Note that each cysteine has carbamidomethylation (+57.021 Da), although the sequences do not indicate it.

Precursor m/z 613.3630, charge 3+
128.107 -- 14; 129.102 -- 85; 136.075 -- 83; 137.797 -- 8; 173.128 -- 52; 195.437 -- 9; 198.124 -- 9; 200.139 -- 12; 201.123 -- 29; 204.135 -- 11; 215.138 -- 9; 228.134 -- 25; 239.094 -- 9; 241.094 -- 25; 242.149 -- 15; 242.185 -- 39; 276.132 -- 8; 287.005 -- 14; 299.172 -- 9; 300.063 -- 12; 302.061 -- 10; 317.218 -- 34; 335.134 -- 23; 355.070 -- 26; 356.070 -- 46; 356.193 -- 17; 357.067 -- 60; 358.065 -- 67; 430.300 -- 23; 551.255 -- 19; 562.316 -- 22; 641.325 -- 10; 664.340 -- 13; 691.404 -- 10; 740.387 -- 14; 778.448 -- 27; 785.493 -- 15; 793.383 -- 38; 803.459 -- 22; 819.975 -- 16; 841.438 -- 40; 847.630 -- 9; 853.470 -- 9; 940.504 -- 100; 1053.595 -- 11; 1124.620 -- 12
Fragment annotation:
  173.13 a2
  201.12 b2
  317.22 y3
  356.19 int. IQN
  430.30 y4
  785.49 y7
  841.44 b9
  940.50 b10
  1053.60 b11
Proposed sequence: VTGPSKPSSVIQNIIKLG
Assignment confidence: fairly confident, 90%
Elemental formula: C82H144N22O25
Bond coverage: 6 of 17
From protein: SprC (sprC, A1E5U3)

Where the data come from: Organism(s): Flavobacterium johnsoniae. Conditions of this sample: strain: CJ1827 (streptomycin-resistant derivative of ATCC 17061); material: cell lysate; medium: Casitone Yeast Extract (CYE); extract: anti-GFP co-immunoprecipitation after DSSO cross-linking. Protein digestion was performed with trypsin. The spectra were recorded on Q Exactive Plus. These are deconvoluted peaks, so an ion of higher charge, the precursor included, can appear at its 1+ m/z.